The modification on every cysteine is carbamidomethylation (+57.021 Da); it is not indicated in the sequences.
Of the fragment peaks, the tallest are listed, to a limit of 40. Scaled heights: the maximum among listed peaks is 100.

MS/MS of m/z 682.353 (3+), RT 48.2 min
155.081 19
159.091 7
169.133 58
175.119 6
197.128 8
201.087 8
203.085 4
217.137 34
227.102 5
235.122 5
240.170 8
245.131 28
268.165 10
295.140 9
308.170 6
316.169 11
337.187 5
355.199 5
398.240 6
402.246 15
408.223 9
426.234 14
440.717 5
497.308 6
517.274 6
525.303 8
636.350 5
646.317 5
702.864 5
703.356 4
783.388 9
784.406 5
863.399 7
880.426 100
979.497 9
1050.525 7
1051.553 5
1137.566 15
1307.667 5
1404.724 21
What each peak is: 175.119 -> y1 +R, 402.246 -> y3 +NL, 517.274 -> y4 +D, 646.317 -> y5 +E, 880.426 -> y7 +PH, 440.717 -> y7²⁺, 979.497 -> y8 +V, 1050.525 -> y9 +A, 1137.566 -> y10 +S, 1307.667 -> y12 +GI, 1404.724 -> y13 +P, 702.864 -> y13²⁺, 245.131 -> b2 +LM, 316.169 -> b3 +A, 863.399 -> y7-NH3, 217.137 -> a2, 155.081 -> internal PG, 169.133 -> internal PV-CO, 197.128 -> internal PV, 201.087 -> internal AE, 203.085 -> internal MA, 227.102 -> internal EP, 268.165 -> internal PGI, 355.199 -> internal PGIS, 426.234 -> internal PGISA, 525.303 -> internal PGISAV
Ranked matches:
1. LMAEPVPGISAVPHEDNLR, 99%
Formula: C89H145N25O28S
Theoretical neutral mass: 2044.0412 Da
Neutral mass: 2044.037 Da
Order not fixed by the main ion series: L1-M2, E4-V6, G8-I9, P13-H14, N17-L18

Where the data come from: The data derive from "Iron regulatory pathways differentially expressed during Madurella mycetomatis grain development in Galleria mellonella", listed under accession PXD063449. The sample material stems from Madurella mycetomatis. Conditions of this sample: strain: MM55; material: mycelia; treatment: iron limitation; time: 7 days; medium: iron-deplete yeast nitrogen base with glucose and glutamine, pH 6.5; extract: SDS lysate, FASP tryptic digest. Digestion: trypsin. Instrument = Q Exactive; fragmentation = HCD.